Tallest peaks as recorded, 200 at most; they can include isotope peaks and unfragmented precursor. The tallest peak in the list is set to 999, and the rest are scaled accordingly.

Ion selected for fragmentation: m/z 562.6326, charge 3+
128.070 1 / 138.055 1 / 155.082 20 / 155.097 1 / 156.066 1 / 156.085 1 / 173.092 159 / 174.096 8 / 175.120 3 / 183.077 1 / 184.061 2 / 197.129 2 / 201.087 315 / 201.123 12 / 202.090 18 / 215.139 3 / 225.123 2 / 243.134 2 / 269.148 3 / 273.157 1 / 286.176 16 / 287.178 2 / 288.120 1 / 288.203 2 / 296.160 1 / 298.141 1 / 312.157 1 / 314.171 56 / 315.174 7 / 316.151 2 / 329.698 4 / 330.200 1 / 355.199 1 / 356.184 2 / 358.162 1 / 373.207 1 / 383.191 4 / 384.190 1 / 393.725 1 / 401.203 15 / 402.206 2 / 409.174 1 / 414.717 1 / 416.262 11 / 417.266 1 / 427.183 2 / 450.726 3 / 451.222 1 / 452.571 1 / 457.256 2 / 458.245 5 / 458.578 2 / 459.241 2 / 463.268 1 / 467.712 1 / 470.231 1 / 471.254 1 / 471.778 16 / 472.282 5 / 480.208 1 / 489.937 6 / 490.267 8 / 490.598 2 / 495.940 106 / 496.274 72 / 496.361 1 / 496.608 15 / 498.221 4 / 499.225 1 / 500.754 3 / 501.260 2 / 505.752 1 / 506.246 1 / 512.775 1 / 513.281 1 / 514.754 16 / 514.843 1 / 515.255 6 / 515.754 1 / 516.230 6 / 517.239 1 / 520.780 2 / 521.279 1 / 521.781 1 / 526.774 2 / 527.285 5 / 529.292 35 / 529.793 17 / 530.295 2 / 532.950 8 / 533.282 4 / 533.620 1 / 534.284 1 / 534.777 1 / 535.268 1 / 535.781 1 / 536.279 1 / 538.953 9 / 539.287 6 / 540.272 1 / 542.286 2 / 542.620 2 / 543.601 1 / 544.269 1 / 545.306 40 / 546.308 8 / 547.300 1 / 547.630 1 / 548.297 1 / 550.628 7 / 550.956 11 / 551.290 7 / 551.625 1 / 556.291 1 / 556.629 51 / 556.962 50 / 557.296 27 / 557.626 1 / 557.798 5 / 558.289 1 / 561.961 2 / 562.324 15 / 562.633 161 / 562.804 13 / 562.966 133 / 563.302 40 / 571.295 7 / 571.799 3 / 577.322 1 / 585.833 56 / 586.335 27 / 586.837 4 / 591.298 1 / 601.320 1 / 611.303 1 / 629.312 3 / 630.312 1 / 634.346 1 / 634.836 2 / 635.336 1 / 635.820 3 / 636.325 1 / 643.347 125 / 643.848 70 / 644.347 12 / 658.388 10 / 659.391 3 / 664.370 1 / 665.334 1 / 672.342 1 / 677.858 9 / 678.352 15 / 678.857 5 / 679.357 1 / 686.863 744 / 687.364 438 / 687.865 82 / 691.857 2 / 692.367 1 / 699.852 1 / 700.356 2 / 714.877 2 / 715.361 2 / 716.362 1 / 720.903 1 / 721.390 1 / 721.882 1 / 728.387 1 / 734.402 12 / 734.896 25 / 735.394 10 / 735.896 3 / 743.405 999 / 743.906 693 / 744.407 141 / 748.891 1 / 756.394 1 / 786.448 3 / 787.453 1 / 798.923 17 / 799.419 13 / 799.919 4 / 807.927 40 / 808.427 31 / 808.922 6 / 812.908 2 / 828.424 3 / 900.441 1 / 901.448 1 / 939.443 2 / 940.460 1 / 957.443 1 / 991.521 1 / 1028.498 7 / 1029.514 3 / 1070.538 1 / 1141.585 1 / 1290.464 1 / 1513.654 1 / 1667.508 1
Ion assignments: 175.120 (y(1) +R) | 288.203 (y(2) +L) | 416.262 (y(3) +Q) | 545.306 (y(4) +E) | 273.157 (y(4)^2) | 658.388 (y(5) +I) | 329.698 (y(5)^2) | 786.448 (y(6) +Q) | 393.725 (y(6)^2) | 471.778 (y(7)^2 +R) | 529.292 (y(8)^2 +D) | 585.833 (y(9)^2 +L) | 643.347 (y(10)^2 +D) | 686.863 (y(11)^2 +S) | 458.245 (y(11)^3) | 743.405 (y(12)^2 +I) | 495.940 (y(12)^3) | 807.927 (y(13)^2 +E) | 538.953 (y(13)^3) | 201.087 (b(2) +AE) | 314.171 (b(3) +I) | 401.203 (b(4) +S) | 516.230 (b(5) +D) | 629.312 (b(6) +L) | 900.441 (b(8) +DR) | 450.726 (b(8)^2) | 1028.498 (b(9) +Q) | 514.754 (b(9)^2) | 1141.585 (b(10) +I) | 571.295 (b(10)^2) | 635.820 (b(11)^2 +E) | 699.852 (b(12)^2 +Q) | 756.394 (b(13)^2 +L) | 463.268 (y(7)-NH3^2) | 520.780 (y(8)-NH3^2) | 577.322 (y(9)-NH3^2) | 634.346 (y(10)-H2O^2) | 634.836 (y(10)-NH3^2) | 677.858 (y(11)-H2O^2) | 678.352 (y(11)-NH3^2) | 734.402 (y(12)-H2O^2) | 734.896 (y(12)-NH3^2) | 798.923 (y(13)-H2O^2) | 183.077 (b(2)-H2O) | 296.160 (b(3)-H2O) | 383.191 (b(4)-H2O) | 498.221 (b(5)-H2O) | 611.303 (b(6)-H2O) | 505.752 (b(9)-H2O^2) | 506.246 (b(9)-NH3^2) | 173.092 (a(2)) | 286.176 (a(3)) | 373.207 (a(4)) | 601.320 (a(6)) | 556.629 (prec-H2O^3) | 562.633 (prec^3) | 201.123 (int. IS) | 215.139 (int. EI-CO) | 225.123 (int. EI-H2O) | 243.134 (int. EI) | 298.141 (int. ISD-H2O) | 316.151 (int. ISD) | 513.281 (int. LDRQ) | 174.096 (a(2)+i) | 202.090 (b(2)+i) | 287.178 (a(3)+i) | 315.174 (b(3)+i) | 330.200 (y(5)^2+i) | 402.206 (b(4)+i) | 417.266 (y(3)+i) | 458.578 (y(11)^3+i) | 472.282 (y(7)^2+i) | 496.274 (y(12)^3+i) | 496.608 (y(12)^3+2i) | 499.225 (b(5)-H2O+i) | 515.255 (b(9)^2+i) | 515.754 (b(9)^2+2i) | 521.279 (y(8)-NH3^2+i) | 521.781 (y(8)-NH3^2+2i) | 529.793 (y(8)^2+i) | 530.295 (y(8)^2+2i) | 539.287 (y(13)^3+i) | 546.308 (y(4)+i) | 556.962 (prec-H2O^3+i) | 557.296 (prec-H2O^3+2i) | 557.626 (prec-H2O^3+3i) | 562.966 (prec^3+i) | 563.302 (prec^3+2i) | 571.799 (b(10)^2+i) | 586.335 (y(9)^2+i) | 586.837 (y(9)^2+2i) | 630.312 (b(6)+i) | 635.336 (y(10)-NH3^2+i) | 636.325 (b(11)^2+i) | 643.848 (y(10)^2+i) | 644.347 (y(10)^2+2i) | 659.391 (y(5)+i) | 678.857 (y(11)-NH3^2+i) | 679.357 (y(11)-NH3^2+2i) | 687.364 (y(11)^2+i) | 687.865 (y(11)^2+2i) | 735.394 (y(12)-NH3^2+i) | 735.896 (y(12)-NH3^2+2i) | 743.906 (y(12)^2+i) | 744.407 (y(12)^2+2i) | 787.453 (y(6)+i) | 799.419 (y(13)-H2O^2+i) | 799.919 (y(13)-H2O^2+2i) | 808.427 (y(13)^2+i) | 808.922 (y(13)^2+2i) | 901.448 (b(8)+i)
Peptide matches:
  AEISDLDRQIEQLR (high, 99%)
Formula: C70H120N22O26; Calculated mass: 1684.8744 Da; Share of listed intensity explained: 96%; Backbone bonds with an ion: 13 of 13; Residues whose order the peaks leave open: none

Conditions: Conditions of this sample: run type: standard. Fragmentation = HCD. Origin: chemical peptide synthesis.